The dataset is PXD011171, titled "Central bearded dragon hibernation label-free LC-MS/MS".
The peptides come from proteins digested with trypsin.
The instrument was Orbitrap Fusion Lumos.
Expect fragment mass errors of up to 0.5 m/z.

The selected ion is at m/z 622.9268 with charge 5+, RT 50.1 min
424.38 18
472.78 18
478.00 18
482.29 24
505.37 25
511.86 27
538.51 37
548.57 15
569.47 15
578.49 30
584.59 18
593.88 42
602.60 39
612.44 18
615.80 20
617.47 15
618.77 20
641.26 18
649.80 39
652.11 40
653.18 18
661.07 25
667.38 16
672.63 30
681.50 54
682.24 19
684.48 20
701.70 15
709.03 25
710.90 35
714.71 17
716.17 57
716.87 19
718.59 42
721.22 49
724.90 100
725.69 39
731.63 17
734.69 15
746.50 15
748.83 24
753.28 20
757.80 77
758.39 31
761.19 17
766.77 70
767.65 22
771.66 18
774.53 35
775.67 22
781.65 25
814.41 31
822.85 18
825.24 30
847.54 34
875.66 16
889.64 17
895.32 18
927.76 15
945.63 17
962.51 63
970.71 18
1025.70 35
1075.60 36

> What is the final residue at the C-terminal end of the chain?
Lysine, written K.

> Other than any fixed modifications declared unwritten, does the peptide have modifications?
The answer is no.

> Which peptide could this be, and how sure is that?
QTPPVRNLHQSGFSLSGTQIDEGIRSASK
Probability: 0.99

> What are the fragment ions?
ion	m/z
b4 or y8^2	424.38
b5-18	505.37
y10^2	538.51
y11^2	602.60
y13^2	681.50
y7	718.59
y14^2	724.90
y15^2	781.65
y16^2	825.24
y8	847.54
b16^2	875.66
y9	962.51
y19^2	970.71
y10	1075.60

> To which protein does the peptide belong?
Dihydropyrimidinase-related protein 3 isoform X1 (DPYSL3, A0A6J0UNJ9), residues 627 to 655.

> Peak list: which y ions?
y7, y8, y9, y10, y11, y13, y14, y15, y16 and y19.

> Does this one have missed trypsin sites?
2 missed: after R6 and R25.